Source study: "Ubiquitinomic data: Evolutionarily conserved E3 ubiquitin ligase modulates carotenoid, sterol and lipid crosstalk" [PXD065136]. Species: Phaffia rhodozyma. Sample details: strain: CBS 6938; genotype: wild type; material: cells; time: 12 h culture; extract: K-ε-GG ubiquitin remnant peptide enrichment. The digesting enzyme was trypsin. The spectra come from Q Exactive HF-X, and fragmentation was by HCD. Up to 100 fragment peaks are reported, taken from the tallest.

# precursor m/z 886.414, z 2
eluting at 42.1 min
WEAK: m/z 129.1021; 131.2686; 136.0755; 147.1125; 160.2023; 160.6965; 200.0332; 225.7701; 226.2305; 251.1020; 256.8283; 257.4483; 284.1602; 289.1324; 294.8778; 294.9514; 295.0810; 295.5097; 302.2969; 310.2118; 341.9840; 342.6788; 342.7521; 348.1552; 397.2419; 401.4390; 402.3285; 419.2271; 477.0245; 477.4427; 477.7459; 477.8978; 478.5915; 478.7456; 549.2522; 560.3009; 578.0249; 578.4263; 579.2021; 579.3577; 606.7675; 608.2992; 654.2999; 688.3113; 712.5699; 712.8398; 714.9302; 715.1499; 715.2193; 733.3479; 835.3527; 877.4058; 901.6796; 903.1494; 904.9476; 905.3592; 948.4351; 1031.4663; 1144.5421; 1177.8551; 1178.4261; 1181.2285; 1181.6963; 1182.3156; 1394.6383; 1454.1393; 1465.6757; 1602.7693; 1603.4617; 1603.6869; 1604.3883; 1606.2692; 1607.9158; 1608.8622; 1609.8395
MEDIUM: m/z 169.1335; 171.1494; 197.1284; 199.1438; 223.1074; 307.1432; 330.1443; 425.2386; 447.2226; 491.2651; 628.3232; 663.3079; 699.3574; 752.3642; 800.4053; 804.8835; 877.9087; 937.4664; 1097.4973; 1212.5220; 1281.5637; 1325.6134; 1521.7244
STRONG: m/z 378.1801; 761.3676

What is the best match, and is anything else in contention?
YSPVLDC(+57.02)HTAHIAC(+57.02)K
Est. probability: 99%

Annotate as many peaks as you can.
129.1021 -> y_1-H2O | 136.0755 -> Y immonium | 147.1125 -> y_1 | 169.1335 -> int PV-CO | 197.1284 -> int PV | 223.1074 -> a_2 | 251.1020 -> b_2 | 284.1602 -> int SPV | 289.1324 -> y_2-H2O | 307.1432 -> y_2 | 310.2118 -> int PVL | 330.1443 -> b_3-H2O | 348.1552 -> b_3 | 378.1801 -> y_3 | 397.2419 -> int SPVL | 419.2271 -> a_4 | 425.2386 -> int PVLD | 447.2226 -> b_4 | 491.2651 -> y_4 | 549.2522 -> y_9(2+) | 606.7675 -> y_10(2+) | 628.3232 -> y_5 | 654.2999 -> y_11-H2O(2+) | 663.3079 -> y_11(2+) | 699.3574 -> y_6 | 712.8398 -> y_12(2+) | 733.3479 -> b_13(2+) | 752.3642 -> y_13-H2O(2+) | 761.3676 -> y_13(2+) | 800.4053 -> y_7 | 804.8835 -> y_14(2+) | 877.4058 -> precursor-H2O(2+) | 877.9087 -> precursor-NH3(2+) | 937.4664 -> y_8 | 1097.4973 -> y_9 | 1212.5220 -> y_10 | 1281.5637 -> b_11 | 1325.6134 -> y_11 | 1394.6383 -> b_12 | 1465.6757 -> b_13 | 1521.7244 -> y_13

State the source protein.
Translation elongation factor 1a (A0A0F7SHI4), residues 412 to 426 (other genes whose proteins hold it: 2).

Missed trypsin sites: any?
Zero missed sites.

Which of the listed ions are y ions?
y1, y2, y3, y4, y5, y6, y7, y8, y9, y10, y11, y12, y13 and y14.

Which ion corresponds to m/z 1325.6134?
m/z 1325.6134 = y_11; the last 11 residues (LDCHTAHIACK), charge 1+.